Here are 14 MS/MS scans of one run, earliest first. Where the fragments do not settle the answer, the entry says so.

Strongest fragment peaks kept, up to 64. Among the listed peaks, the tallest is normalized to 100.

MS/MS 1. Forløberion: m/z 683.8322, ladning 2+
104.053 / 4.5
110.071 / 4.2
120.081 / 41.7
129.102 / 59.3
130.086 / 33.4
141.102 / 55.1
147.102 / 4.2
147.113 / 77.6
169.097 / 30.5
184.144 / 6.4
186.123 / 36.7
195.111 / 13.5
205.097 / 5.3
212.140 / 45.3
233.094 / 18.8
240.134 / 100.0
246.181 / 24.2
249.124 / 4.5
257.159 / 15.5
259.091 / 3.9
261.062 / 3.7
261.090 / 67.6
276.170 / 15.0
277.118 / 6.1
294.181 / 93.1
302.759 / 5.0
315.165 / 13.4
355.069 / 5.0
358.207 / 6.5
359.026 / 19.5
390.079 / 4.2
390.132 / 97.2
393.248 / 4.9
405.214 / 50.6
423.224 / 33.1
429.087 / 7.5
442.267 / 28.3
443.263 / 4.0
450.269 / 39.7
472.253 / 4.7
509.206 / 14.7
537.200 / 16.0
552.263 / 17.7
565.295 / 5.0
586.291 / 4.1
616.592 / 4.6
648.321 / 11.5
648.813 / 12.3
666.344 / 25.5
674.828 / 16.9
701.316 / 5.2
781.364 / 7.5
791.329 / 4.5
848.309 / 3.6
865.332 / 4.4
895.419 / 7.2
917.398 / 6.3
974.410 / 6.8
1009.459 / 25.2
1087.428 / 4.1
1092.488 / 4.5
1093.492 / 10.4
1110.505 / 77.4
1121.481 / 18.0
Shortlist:
#1 AK(cam)TNNDTDGFVK, 70%
Neutral mass: 1365.650 Da
Peaks accounted for:
m/z 120.081: imm F
m/z 129.102: y1-H2O
m/z 130.086: y1-NH3
m/z 147.113: y1
m/z 205.097: internal GF
m/z 240.134: b2-NH3
m/z 246.181: y2
m/z 257.159: b2
m/z 358.207: b3
m/z 393.248: y3
m/z 450.269: y4
m/z 472.253: b4
m/z 565.295: y5
m/z 586.291: b5
m/z 648.321: y11 2+
m/z 666.344: y6
m/z 674.828: precursor-H2O 2+
m/z 701.316: b6
m/z 781.364: y7
m/z 895.419: y8
m/z 917.398: b8
m/z 974.410: b9
m/z 1009.459: y9
m/z 1092.488: y10-H2O
m/z 1093.492: y10-NH3
m/z 1110.505: y10
m/z 1121.481: b10

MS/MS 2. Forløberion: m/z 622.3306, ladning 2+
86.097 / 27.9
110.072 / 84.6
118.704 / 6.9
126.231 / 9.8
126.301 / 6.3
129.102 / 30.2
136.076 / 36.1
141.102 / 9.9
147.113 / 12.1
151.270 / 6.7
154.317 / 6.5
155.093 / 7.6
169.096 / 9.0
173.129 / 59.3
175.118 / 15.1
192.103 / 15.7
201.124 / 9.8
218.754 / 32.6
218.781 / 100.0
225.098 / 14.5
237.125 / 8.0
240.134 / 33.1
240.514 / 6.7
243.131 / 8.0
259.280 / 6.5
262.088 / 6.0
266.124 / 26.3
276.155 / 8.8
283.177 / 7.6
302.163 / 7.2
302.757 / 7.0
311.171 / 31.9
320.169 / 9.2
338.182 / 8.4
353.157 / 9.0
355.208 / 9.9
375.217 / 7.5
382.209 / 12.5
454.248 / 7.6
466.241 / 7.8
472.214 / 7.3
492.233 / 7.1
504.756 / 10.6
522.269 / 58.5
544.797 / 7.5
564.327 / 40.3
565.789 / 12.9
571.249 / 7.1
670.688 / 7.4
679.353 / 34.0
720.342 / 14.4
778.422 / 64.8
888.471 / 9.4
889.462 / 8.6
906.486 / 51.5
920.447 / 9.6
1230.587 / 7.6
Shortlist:
#1 ISHQVDFK(cam)GR, 70%
Neutral mass: 1242.647 Da
Peaks accounted for:
m/z 86.097: imm L/I
m/z 110.072: imm H
m/z 173.129: a2
m/z 175.118: y1
m/z 201.124: b2
m/z 225.098: internal SH
m/z 266.124: internal HQ
m/z 320.169: b3-H2O
m/z 338.182: b3
m/z 353.157: internal SHQ
m/z 466.241: b4
m/z 522.269: y8 2+
m/z 564.327: y4
m/z 565.789: y9 2+
m/z 679.353: y5
m/z 778.422: y6
m/z 888.471: y7-H2O
m/z 889.462: y7-NH3
m/z 906.486: y7

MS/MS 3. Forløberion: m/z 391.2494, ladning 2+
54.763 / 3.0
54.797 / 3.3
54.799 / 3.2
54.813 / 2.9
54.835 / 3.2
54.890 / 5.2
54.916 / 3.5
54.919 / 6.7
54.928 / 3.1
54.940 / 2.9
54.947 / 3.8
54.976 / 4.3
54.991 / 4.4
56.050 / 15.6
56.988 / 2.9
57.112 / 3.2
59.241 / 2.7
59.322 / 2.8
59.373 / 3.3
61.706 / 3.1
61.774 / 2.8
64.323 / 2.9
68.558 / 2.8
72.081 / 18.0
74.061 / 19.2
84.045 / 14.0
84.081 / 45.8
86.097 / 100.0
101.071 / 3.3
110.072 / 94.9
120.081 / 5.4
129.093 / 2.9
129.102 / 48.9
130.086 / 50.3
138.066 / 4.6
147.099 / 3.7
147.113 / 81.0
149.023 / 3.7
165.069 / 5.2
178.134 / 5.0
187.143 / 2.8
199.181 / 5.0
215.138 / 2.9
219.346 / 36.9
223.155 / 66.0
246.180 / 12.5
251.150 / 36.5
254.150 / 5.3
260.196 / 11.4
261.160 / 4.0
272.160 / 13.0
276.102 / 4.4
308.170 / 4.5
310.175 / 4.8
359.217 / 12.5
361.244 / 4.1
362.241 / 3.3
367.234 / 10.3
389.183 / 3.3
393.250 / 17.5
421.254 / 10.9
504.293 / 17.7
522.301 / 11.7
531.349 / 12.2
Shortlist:
#1 HIGLTIK, 60%
Neutral mass: 780.484 Da
Peaks accounted for:
m/z 74.061: imm T
m/z 84.081: imm K-NH3
m/z 86.097: imm L/I
m/z 110.072: imm H
m/z 129.102: y1-H2O
m/z 130.086: y1-NH3
m/z 147.113: y1
m/z 187.143: internal LT-CO
m/z 215.138: internal LT
m/z 223.155: a2
m/z 251.150: b2
m/z 254.150: internal GLT-H2O
m/z 260.196: y2
m/z 272.160: internal GLT
m/z 308.170: b3
m/z 361.244: y3
m/z 421.254: b4
m/z 504.293: b5-H2O
m/z 522.301: b5
m/z 531.349: y5

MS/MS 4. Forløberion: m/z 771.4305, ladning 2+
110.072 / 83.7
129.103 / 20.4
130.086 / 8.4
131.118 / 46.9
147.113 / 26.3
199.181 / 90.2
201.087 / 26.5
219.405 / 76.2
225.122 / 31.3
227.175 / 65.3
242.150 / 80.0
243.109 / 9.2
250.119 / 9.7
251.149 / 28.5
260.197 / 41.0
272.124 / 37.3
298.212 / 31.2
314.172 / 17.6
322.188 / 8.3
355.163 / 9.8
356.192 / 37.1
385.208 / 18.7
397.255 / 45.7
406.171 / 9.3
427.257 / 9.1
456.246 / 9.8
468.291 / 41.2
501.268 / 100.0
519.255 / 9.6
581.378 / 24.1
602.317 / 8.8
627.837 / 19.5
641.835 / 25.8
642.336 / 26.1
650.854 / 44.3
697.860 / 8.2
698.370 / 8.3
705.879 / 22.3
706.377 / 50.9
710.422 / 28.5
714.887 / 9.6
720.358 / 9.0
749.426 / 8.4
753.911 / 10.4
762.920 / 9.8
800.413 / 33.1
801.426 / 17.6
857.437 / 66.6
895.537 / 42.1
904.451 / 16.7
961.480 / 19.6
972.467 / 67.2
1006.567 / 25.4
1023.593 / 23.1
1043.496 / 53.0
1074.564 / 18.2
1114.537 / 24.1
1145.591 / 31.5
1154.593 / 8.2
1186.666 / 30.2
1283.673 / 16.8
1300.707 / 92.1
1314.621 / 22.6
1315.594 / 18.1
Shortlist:
#1 IQNYQK(cam)EIAHLK, 75%
Neutral mass: 1540.846 Da
Peaks accounted for:
m/z 110.072: imm H
m/z 129.103: y1-H2O
m/z 130.086: y1-NH3
m/z 147.113: y1
m/z 225.122: b2-NH3
m/z 242.150: b2
m/z 243.109: internal QN
m/z 251.149: internal HL
m/z 260.197: y2
m/z 314.172: internal EIA
m/z 322.188: internal IAH
m/z 356.192: b3
m/z 397.255: y3
m/z 406.171: internal QNY
m/z 468.291: y4
m/z 519.255: b4
m/z 581.378: y5
m/z 641.835: b10 2+
m/z 642.336: y10-NH3 2+
m/z 650.854: y10 2+
m/z 698.370: b11 2+
m/z 705.879: y11-H2O 2+
m/z 706.377: y11-NH3 2+
m/z 710.422: y6
m/z 714.887: y11 2+
m/z 762.920: precursor-NH3 2+
m/z 895.537: y7
m/z 961.480: b7
m/z 1006.567: y8-NH3
m/z 1023.593: y8
m/z 1074.564: b8
m/z 1145.591: b9
m/z 1186.666: y9
m/z 1283.673: y10-NH3
m/z 1300.707: y10

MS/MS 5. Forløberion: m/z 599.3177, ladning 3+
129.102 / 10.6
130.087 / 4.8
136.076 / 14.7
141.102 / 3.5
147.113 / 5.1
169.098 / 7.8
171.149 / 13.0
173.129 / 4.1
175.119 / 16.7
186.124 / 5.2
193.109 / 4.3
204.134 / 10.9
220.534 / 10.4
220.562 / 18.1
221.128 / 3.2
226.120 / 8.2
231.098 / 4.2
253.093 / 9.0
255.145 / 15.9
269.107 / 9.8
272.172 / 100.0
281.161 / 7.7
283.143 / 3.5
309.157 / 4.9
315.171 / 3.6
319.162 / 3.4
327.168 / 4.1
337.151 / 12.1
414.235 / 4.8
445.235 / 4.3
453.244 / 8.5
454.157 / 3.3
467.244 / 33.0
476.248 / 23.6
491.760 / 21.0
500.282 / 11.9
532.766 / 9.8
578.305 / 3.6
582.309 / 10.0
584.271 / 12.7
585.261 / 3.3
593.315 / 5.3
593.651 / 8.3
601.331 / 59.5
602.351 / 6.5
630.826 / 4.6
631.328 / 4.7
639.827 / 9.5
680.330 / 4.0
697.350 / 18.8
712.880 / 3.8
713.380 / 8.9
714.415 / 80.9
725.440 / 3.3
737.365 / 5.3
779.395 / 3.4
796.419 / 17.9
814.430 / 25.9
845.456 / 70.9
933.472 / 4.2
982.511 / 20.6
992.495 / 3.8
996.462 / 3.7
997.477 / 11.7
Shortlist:
#1 EGK(cam)TEIVHMITVEPR, 45%
#2 (cam)-EGKTEIVHMITVEPR, 25%
#3 E(cam)GKTEIVHMITVEPR, 5%
Neutral mass: 1794.931 Da
Peaks accounted for, taking the likeliest candidate:
m/z 175.119: y1
m/z 231.098: internal TE
m/z 255.145: y2-NH3
m/z 269.107: internal HM
m/z 272.172: y2
m/z 467.244: b8-H2O 2+
m/z 476.248: b8 2+
m/z 491.760: y8 2+
m/z 500.282: y4
m/z 532.766: b9-H2O 2+
m/z 584.271: b5-H2O
m/z 593.315: precursor-H2O 3+
m/z 593.651: precursor-H2O 3+ iso1
m/z 601.331: y5
m/z 639.827: b11-H2O 2+
m/z 697.350: b6-H2O
m/z 712.880: y12 2+
m/z 714.415: y6
m/z 796.419: b7-H2O
m/z 814.430: b7
m/z 845.456: y7
m/z 933.472: b8-H2O
m/z 982.511: y8

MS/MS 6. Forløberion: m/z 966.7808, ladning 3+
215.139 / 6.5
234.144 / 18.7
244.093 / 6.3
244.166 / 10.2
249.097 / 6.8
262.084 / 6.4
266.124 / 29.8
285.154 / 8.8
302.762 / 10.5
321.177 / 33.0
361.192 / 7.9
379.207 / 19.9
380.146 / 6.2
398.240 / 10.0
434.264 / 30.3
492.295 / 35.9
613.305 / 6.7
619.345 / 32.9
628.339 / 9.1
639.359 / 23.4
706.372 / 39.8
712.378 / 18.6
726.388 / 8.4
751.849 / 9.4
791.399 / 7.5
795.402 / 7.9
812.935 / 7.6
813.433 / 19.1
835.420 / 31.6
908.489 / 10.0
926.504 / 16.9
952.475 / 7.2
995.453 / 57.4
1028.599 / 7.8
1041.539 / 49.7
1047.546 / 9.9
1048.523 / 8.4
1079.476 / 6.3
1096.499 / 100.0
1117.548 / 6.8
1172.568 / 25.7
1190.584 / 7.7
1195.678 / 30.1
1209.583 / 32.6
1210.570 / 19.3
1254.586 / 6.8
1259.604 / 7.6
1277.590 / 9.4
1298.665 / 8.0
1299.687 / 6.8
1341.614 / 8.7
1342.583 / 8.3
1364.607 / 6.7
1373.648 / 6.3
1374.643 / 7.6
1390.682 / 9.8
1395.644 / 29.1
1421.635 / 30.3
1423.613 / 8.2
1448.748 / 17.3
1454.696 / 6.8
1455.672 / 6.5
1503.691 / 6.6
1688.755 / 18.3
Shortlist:
#1 HQLIFSSLDMSNEGEITC(cam)ESGQLSSK via the M+1 peak, 99%
Calculated mass: 2896.3219 Da; Neutral mass: 2897.321 Da (M+1 peak); Residues whose order the peaks leave open: H1-Q2, G14-E15, G21-Q22, S25-K26
Peaks accounted for:
m/z 215.139: internal IT
m/z 234.144: y2
m/z 244.093: internal NE
m/z 249.097: b2-NH3
m/z 262.084: internal TC(cam)
m/z 266.124: b2
m/z 321.177: y3
m/z 361.192: b3-H2O
m/z 379.207: b3
m/z 434.264: y4
m/z 492.295: b4
m/z 619.345: y6
m/z 639.359: b5
m/z 706.372: y7
m/z 726.388: b6
m/z 751.849: b13 2+
m/z 795.402: b7-H2O
m/z 813.433: b7
m/z 835.420: y8
m/z 908.489: b8-H2O
m/z 926.504: b8
m/z 995.453: y9
m/z 1041.539: b9
m/z 1079.476: y10-NH3
m/z 1096.499: y10
m/z 1172.568: b10
m/z 1209.583: y11
m/z 1259.604: b11
m/z 1373.648: b12
m/z 1374.643: b12 iso1
m/z 1395.644: y13
m/z 1688.755: b15

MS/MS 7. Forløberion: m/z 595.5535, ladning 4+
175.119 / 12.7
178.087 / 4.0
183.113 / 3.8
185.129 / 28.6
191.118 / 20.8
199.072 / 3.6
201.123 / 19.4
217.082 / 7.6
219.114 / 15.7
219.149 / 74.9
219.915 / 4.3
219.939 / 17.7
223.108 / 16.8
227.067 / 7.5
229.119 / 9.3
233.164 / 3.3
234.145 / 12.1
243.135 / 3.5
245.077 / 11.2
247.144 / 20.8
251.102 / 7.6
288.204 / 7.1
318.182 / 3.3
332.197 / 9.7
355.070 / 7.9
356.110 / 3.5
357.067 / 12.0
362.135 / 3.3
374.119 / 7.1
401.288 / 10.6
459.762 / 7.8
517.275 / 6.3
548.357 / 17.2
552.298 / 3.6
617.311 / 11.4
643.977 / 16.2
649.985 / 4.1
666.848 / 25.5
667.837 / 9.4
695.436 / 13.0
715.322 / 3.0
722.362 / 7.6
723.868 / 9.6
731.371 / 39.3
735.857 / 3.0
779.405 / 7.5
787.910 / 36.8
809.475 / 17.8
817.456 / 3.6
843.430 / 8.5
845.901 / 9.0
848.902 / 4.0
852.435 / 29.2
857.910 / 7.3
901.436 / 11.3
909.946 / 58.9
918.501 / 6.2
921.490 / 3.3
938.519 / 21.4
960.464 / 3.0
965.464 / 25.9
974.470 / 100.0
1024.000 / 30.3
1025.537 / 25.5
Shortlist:
#1 LAFVEDELEVAEDRVRSGESK via the M+1 peak, 99%
Calculated mass: 2377.1761 Da; Neutral mass: 2378.185 Da (M+1 peak); Residues whose order the peaks leave open: L1-A2, A11-E12, R14-E19, S20-K21
Peaks accounted for:
m/z 185.129: b2
m/z 191.118: internal AF-CO
m/z 199.072: internal ES-H2O
m/z 201.123: internal VE-CO
m/z 217.082: internal ES
m/z 219.114: internal AF
m/z 219.149: internal FV-CO
m/z 227.067: internal ED-H2O
m/z 229.119: internal VE
m/z 234.145: y2
m/z 243.135: internal EL
m/z 245.077: internal ED
m/z 247.144: internal FV
m/z 318.182: internal AFV
m/z 332.197: b3
m/z 356.110: internal EDE-H2O
m/z 374.119: internal EDE
m/z 459.762: y8 2+
m/z 517.275: y9 2+
m/z 617.311: y11 2+
m/z 649.985: y17 3+
m/z 666.848: y12 2+
m/z 722.362: y13-H2O 2+
m/z 731.371: y13 2+
m/z 779.405: y14-NH3 2+
m/z 787.910: y14 2+
m/z 843.430: y15-H2O 2+
m/z 852.435: y15 2+
m/z 901.436: y16-NH3 2+
m/z 909.946: y16 2+
m/z 918.501: y8
m/z 965.464: y17-H2O 2+
m/z 974.470: y17 2+
m/z 1024.000: y18 2+

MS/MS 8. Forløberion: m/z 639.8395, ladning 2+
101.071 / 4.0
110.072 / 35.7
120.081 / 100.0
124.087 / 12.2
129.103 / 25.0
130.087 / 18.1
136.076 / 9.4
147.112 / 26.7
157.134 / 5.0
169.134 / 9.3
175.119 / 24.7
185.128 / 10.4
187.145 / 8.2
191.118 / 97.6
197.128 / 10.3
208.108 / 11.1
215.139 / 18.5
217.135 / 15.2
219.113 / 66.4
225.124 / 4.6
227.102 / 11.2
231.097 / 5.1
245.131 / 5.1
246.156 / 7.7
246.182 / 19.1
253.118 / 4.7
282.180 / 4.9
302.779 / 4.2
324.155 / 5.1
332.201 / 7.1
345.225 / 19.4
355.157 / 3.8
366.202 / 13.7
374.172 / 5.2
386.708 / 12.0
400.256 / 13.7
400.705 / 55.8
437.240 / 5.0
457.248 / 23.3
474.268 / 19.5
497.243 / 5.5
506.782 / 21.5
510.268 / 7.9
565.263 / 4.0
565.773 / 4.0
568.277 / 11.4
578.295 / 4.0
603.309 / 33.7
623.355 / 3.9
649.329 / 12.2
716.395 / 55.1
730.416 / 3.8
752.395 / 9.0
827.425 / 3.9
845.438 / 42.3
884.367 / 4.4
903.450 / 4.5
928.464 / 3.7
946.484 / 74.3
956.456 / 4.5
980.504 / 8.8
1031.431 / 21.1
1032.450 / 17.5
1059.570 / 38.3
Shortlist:
#1 AFLTEIEEGLR via the M+1 peak, 99%
Calculated mass: 1276.6663 Da; Neutral mass: 1277.664 Da (M+1 peak); Residues whose order the peaks leave open: A1-F2, G9-L10
Peaks accounted for:
m/z 120.081: imm F
m/z 175.119: y1
m/z 187.145: internal LT-CO
m/z 191.118: a2
m/z 197.128: internal LT-H2O
m/z 215.139: internal LT
m/z 219.113: b2
m/z 231.097: internal TE
m/z 332.201: b3
m/z 345.225: y3
m/z 474.268: y4
m/z 603.309: y5
m/z 716.395: y6
m/z 827.425: y7-H2O
m/z 845.438: y7
m/z 946.484: y8
m/z 1059.570: y9

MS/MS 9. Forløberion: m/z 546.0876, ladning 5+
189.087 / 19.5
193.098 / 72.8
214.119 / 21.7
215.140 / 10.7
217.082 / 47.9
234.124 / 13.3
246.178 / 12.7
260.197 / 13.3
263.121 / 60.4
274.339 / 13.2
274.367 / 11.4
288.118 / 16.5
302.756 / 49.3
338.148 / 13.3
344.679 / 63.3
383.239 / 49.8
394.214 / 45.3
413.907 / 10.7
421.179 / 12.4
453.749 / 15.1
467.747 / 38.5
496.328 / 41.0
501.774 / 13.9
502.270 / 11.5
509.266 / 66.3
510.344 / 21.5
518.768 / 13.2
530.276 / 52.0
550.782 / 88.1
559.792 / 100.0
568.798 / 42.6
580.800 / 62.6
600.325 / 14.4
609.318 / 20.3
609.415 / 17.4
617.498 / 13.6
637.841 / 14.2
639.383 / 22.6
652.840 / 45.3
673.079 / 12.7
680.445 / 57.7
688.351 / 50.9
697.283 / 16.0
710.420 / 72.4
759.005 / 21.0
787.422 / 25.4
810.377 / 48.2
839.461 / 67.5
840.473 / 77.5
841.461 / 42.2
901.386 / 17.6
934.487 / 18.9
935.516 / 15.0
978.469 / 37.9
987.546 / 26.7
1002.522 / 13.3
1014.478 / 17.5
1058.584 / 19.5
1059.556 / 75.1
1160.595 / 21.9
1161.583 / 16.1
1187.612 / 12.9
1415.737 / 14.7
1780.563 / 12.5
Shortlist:
#1 GATHLAHVFTTVSEITGYEAEHLLK via the M+2 peak, 99%
Calculated mass: 2723.3919 Da; Neutral mass: 2725.402 Da (M+2 peak); Residues whose order the peaks leave open: G1-H7, V12-I15, H22-L23, L24-K25
Peaks accounted for:
m/z 189.087: internal SE-CO
m/z 215.140: internal IT
m/z 217.082: internal SE
m/z 260.197: y2
m/z 338.148: internal AEH
m/z 344.679: b7 2+
m/z 394.214: b8 2+
m/z 467.747: b9 2+
m/z 509.266: b10-H2O 2+
m/z 510.344: y4
m/z 530.276: y9 2+
m/z 559.792: b11-H2O 2+
m/z 568.798: b11 2+
m/z 580.800: y10 2+
m/z 609.318: b12-H2O 2+
m/z 639.383: y5
m/z 652.840: b13-H2O 2+
m/z 688.351: b7
m/z 710.420: y6
m/z 787.422: b8
m/z 839.461: y7
m/z 934.487: b9
m/z 1002.522: y8
m/z 1059.556: y9
m/z 1160.595: y10

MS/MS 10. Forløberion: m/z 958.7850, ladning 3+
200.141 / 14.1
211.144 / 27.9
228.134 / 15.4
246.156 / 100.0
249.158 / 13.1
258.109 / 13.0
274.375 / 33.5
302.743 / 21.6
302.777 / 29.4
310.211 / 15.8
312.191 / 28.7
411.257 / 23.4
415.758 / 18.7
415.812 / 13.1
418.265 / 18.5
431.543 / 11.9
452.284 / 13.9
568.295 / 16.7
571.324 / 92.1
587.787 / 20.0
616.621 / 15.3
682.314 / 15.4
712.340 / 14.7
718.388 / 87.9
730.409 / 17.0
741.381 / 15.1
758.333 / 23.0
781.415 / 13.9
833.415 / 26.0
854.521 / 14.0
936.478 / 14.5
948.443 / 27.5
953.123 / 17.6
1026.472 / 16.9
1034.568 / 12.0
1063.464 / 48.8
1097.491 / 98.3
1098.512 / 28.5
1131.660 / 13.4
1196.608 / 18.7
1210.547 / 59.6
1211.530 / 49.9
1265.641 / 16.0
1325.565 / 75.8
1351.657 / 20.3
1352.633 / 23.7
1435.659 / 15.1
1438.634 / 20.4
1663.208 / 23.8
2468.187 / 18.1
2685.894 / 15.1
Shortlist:
#1 TPLVPHDLGEDFNLDFDDDFPIDAR via the M+1 peak, 95%
Calculated mass: 2872.3192 Da; Neutral mass: 2873.333 Da (M+1 peak); Residues whose order the peaks leave open: T1-L3, P5-D11, F12-N13, P21-D23, A24-R25
Peaks accounted for:
m/z 200.141: internal NL-CO
m/z 211.144: internal PL
m/z 228.134: internal NL
m/z 246.156: y2
m/z 310.211: internal PLV
m/z 312.191: b3
m/z 411.257: b4
m/z 571.324: y5
m/z 587.787: b11 2+
m/z 718.388: y6
m/z 833.415: y7
m/z 948.443: y8
m/z 1063.464: y9
m/z 1210.547: y10
m/z 1325.565: y11
m/z 1435.659: b13
m/z 1438.634: y12

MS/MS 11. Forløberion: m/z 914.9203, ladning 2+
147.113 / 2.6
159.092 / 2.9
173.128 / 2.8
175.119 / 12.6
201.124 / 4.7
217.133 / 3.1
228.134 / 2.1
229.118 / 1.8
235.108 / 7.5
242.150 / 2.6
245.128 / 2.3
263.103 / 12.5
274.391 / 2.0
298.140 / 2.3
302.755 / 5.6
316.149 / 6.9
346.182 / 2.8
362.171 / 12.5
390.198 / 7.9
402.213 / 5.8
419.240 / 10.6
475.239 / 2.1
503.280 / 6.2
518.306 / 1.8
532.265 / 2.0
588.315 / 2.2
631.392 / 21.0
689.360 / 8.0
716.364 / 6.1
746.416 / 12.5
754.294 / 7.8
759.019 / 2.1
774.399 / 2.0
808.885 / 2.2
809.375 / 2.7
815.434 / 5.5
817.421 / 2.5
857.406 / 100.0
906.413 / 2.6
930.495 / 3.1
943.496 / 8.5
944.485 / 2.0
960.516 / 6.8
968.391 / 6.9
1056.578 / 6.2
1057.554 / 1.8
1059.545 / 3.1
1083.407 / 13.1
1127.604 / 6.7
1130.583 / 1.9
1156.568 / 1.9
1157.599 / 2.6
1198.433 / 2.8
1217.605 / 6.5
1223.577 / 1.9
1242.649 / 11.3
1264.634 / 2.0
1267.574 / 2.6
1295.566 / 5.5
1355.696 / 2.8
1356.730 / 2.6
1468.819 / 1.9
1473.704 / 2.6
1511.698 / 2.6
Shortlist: unknown
Neutral mass: 1827.826 Da

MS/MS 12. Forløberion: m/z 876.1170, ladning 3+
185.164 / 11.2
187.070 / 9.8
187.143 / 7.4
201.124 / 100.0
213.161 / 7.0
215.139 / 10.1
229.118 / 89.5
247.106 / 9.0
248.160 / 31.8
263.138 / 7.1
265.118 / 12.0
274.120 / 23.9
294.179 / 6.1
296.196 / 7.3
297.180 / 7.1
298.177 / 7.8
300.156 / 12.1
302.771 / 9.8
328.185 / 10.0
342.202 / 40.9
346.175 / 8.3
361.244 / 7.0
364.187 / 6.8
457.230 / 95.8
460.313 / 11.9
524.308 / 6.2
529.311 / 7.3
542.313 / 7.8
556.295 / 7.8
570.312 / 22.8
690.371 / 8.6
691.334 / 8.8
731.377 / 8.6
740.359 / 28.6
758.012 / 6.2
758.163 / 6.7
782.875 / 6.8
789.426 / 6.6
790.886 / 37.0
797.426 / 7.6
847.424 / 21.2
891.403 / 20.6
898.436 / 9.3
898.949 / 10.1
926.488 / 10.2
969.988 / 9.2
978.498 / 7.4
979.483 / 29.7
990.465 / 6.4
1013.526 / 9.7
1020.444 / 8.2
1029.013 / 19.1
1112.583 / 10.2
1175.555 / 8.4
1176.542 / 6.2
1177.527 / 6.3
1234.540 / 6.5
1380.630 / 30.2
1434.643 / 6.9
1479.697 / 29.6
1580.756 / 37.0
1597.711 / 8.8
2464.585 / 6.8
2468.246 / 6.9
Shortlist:
#1 DLLDIVYTLTVN(-nh3)GNGEHVDDVLTK, 40%
#2 DLLDIVYTLTVNGN(-nh3)GEHVDDVLTK, 35%
Neutral mass: 2625.329 Da
Peaks accounted for, taking the likeliest candidate:
m/z 185.164: internal IV-CO
m/z 187.070: internal GE
m/z 187.143: internal TL-CO
m/z 201.124: a2
m/z 213.161: internal IV
m/z 215.139: internal TL
m/z 229.118: b2
m/z 247.106: internal YT-H2O
m/z 248.160: y2
m/z 263.138: internal VY
m/z 265.118: internal YT
m/z 328.185: internal DIV
m/z 342.202: b3
m/z 346.175: internal VYT-H2O
m/z 361.244: y3
m/z 364.187: internal VYT
m/z 457.230: b4
m/z 460.313: y4
m/z 570.312: b5
m/z 690.371: y6
m/z 740.359: y14 2+
m/z 790.886: y15 2+
m/z 847.424: y16 2+
m/z 926.488: y8
m/z 979.483: y18 2+
m/z 1029.013: y19 2+
m/z 1380.630: y13
m/z 1479.697: y14
m/z 1580.756: y15

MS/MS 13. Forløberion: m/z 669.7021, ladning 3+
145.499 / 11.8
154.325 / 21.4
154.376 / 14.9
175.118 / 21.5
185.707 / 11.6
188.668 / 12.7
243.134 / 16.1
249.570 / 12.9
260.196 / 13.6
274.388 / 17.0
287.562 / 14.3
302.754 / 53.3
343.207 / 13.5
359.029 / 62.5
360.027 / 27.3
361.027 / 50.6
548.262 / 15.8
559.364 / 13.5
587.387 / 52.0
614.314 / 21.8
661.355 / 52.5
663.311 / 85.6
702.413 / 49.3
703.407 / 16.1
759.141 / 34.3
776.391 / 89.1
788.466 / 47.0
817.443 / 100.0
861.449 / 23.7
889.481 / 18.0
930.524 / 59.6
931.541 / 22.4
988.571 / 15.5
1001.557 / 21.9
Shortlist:
#1 YRDLDILESLTQWLLK via the M+1 peak, 90%
Calculated mass: 2005.0884 Da; Neutral mass: 2006.084 Da (M+1 peak); Residues whose order the peaks leave open: Y1-D5, S9-L10, T11-Q12, W13-L14, L15-K16
Peaks accounted for:
m/z 260.196: y2
m/z 559.364: y4
m/z 663.311: b5
m/z 776.391: b6
m/z 788.466: y6
m/z 889.481: b7
m/z 988.571: y8

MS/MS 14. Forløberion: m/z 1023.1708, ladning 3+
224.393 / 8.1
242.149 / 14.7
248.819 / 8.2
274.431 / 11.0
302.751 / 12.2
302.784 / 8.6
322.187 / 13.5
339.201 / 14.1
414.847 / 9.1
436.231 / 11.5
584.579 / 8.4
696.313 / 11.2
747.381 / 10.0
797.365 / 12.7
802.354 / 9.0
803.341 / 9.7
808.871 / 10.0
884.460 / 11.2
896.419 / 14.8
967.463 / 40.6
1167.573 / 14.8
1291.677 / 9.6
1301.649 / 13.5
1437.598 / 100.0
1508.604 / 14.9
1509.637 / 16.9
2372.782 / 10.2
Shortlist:
#1 MDLIDLEDDKIDAEVLASLAVTMENFR via the M+1 peak, 90%
Calculated mass: 3065.4937 Da; Neutral mass: 3066.491 Da (M+1 peak); Residues whose order the peaks leave open: M1-I11, D12-E14, V15-A17, S18-L19, M23-E24, F26-R27
Peaks accounted for:
m/z 322.187: y2
m/z 436.231: y3
m/z 696.313: y5
m/z 797.365: y6
m/z 808.871: b14 2+
m/z 896.419: y7
m/z 967.463: y8
m/z 1167.573: y10
m/z 1301.649: b11

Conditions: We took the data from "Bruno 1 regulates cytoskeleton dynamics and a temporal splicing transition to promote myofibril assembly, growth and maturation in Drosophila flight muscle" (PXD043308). Organism(s): Drosophila melanogaster. The sample: material: flight muscle. The proteins were cleaved with trypsin. Instrument used: Q Exactive HF. Fragmentation used: HCD.